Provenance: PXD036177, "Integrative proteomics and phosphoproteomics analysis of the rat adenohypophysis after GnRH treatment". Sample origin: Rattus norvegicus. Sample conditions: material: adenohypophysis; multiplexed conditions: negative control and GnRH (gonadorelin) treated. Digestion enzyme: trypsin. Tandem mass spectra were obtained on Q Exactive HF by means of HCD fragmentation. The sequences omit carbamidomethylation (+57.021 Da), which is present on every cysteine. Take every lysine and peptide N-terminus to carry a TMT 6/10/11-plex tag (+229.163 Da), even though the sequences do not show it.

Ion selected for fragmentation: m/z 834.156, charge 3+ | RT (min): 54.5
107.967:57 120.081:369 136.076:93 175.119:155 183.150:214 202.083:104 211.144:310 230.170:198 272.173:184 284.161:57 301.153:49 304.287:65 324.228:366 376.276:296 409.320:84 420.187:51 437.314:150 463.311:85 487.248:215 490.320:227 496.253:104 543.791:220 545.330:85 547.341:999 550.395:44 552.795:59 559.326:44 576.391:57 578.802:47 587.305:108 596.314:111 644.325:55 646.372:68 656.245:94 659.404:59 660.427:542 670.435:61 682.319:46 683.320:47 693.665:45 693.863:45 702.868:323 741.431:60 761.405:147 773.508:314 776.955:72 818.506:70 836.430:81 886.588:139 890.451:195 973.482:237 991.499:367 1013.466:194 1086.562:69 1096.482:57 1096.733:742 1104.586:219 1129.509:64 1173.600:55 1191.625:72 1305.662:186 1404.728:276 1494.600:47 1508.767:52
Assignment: ALMTDETISNVPILILGNK (99%)
Modified residues: only the fixed ones | Calculated monoisotopic mass: 2499.4388 Da | Intensity explained: 65% | Bonds covered: 15 of 18 | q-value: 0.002 | Organism: Rattus norvegicus | Residues the ladder does not order: A1-M3, P12-I13
What each peak is: int(PI-28) at 183.150 | int(SN) at 202.083 | int(PI) at 211.144 | whole tag at 230.170 | int(SNV) at 301.153 | int(PIL) at 324.228 | y1 at 376.276 | int(PILI) at 437.314 | y2 at 490.320 | b3 at 545.330 | y3 at 547.341 | int(PILIL) at 550.395 | b4 at 646.372 | y4 at 660.427 | b5 at 761.405 | y5 at 773.508 | y6 at 886.588 | b6 at 890.451 | b7-18 at 973.482 | b7 at 991.499 | b8-18 at 1086.562 | y8 at 1096.733 | b8 at 1104.586 | b9-18 at 1173.600 | b9 at 1191.625 | b10 at 1305.662 | b11 at 1404.728